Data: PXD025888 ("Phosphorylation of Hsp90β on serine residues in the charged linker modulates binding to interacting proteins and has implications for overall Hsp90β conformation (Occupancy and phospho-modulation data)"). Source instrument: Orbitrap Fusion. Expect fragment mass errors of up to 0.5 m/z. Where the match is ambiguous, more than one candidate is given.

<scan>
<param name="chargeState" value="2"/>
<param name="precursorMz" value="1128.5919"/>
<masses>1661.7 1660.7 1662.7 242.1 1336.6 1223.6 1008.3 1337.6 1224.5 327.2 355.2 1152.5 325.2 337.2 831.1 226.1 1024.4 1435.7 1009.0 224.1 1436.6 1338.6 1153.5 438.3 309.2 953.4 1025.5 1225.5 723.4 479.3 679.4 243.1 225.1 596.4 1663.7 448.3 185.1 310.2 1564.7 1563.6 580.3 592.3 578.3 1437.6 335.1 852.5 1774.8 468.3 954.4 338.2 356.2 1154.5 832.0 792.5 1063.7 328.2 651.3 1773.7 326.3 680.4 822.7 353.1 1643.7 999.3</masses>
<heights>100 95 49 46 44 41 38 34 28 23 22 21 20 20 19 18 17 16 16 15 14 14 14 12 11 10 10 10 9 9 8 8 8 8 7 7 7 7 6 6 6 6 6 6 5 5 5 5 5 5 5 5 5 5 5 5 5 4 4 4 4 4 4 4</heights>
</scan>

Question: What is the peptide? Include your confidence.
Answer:
- LQPGSLPQVLAQATEMLYMR(+10.01) [99%]

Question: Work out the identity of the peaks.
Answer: y(1) 185.1, b(2)-H2O 224.1, b(2) 242.1, y(3) 479.3, b(6)-H2O 578.3, y(4) 592.3, b(6) 596.4, y(5) 723.4, y(14)++ 831.1, y(6) 852.5, y(7) 953.4, y(7) isotope 954.4, y(18)++ 1008.3, y(8) 1024.4, y(8) isotope 1025.5, y(9) 1152.5, y(9) isotope 1153.5, y(10) 1223.6, y(10) isotope 1224.5, y(11) 1336.6, y(11) isotope 1337.6, y(12) 1435.7, y(12) isotope 1436.6, y(13) 1563.6, y(13) isotope 1564.7, y(14)-NH3 1643.7, y(14) 1660.7, y(14) isotope 1661.7